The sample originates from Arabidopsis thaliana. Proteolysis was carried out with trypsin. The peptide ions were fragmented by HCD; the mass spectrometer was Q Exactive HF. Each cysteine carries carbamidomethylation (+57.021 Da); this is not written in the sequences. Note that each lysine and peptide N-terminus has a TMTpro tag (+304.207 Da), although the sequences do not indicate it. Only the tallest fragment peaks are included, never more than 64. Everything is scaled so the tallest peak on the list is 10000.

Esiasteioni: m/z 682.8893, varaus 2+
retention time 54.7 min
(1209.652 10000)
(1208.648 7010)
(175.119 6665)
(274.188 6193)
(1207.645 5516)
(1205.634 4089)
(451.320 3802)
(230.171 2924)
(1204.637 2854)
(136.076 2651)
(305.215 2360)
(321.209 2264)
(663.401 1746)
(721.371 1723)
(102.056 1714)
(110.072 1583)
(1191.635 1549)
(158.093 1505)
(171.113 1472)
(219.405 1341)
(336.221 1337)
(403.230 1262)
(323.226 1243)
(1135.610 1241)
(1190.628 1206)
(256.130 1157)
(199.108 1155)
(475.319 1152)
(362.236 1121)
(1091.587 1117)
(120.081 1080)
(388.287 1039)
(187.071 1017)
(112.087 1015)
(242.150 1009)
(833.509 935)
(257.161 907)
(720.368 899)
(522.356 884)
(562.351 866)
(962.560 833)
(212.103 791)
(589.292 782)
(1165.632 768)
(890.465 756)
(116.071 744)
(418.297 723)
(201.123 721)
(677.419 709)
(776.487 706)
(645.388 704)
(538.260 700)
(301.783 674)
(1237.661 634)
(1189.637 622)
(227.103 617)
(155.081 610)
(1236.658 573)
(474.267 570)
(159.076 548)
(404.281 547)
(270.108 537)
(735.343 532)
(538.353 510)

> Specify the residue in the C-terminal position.
Arginine (R)

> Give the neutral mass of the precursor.
With 1.00728 as the proton mass, (m/z − 1.00728) × 2 = 1363.764 Da.

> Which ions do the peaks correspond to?
175.119 (y1), 274.188 (y2), 403.230 (y3), 589.292 (y5), 890.465 (y8), 362.236 (b1), 475.319 (b2), 562.351 (b3), 663.401 (b4), 776.487 (b5), 833.509 (b6), 962.560 (b7), 1091.587 (b8), 158.093 (y1-NH3), 257.161 (y2-NH3), 645.388 (b4-H2O), 102.056 (imm. E), 112.087 (imm. R-NH3), 305.215 (intact tag)

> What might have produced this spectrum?
1. GLSTIGEEVR (almost certain)

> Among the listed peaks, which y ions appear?
y1, y2, y3, y5 and y8.

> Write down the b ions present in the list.
b1, b2, b3, b4, b5, b6, b7 and b8.

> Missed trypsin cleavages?
There are none.

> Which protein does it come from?
Dihydrolipoyllysine-residue acetyltransferase component 2 of pyruvate dehydrogenase complex, mitochondrial (At3g13930, Q8RWN9), residues 424 to 433; it is shared, with other genes numbering 6.